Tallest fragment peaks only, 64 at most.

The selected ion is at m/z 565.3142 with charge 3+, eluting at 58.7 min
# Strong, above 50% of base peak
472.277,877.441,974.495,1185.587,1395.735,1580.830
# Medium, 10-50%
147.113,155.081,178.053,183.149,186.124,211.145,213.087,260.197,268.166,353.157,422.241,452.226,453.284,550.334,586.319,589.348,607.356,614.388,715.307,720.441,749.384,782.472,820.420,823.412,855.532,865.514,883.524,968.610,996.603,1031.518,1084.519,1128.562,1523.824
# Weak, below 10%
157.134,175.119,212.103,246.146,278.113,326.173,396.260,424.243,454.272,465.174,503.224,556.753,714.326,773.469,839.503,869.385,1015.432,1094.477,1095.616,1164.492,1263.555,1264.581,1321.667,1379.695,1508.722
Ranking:
1. IGKPLGPGPGAYNPDLK 0.99
Modified residues: none
Molecular formula: C78H124N20O22
Mass error: +0.5 ppm
Cleavages seen: 15 of 16
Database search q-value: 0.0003
From protein: Uncharacterized protein (g.15500, A0A1B6F098)
Position in protein: 82-98
Observed mass: 1692.921 Da
Specificity: one end was not made by the enzyme
Order not fixed by the main ion series: P14-D15
Labelled peaks:
- y1, 147.113
- y2, 260.197
- y4, 472.277
- y5, 586.319
- y6, 749.384
- y7, 820.420
- y8, 877.441
- y9, 974.495
- y10, 1031.518
- y11, 1128.562
- y12, 1185.587
- y14, 1395.735
- y15, 1523.824
- y16, 1580.830
- b4, 396.260
- b8, 720.441
- internal GP, 155.081
- internal PL-CO, 183.149
- internal GK, 186.124
- internal PL, 211.145
- internal NP, 212.103
- internal PD, 213.087
- internal PLG, 268.166
- internal YN, 278.113
- internal PDL, 326.173
- internal PLGPG, 422.241
- internal PGAYN, 503.224

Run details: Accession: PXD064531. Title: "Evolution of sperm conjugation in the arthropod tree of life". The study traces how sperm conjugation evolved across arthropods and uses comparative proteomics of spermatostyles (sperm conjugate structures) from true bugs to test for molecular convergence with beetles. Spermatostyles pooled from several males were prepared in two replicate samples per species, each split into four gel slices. Sample conditions: organism: Cuerna striata; material: spermatostyles (pooled from several males); extract: SDS-PAGE gel slice, in-gel tryptic digest; fraction: gel slice 4. The proteins underwent trypsin digestion. MS instrument: Orbitrap Fusion Lumos.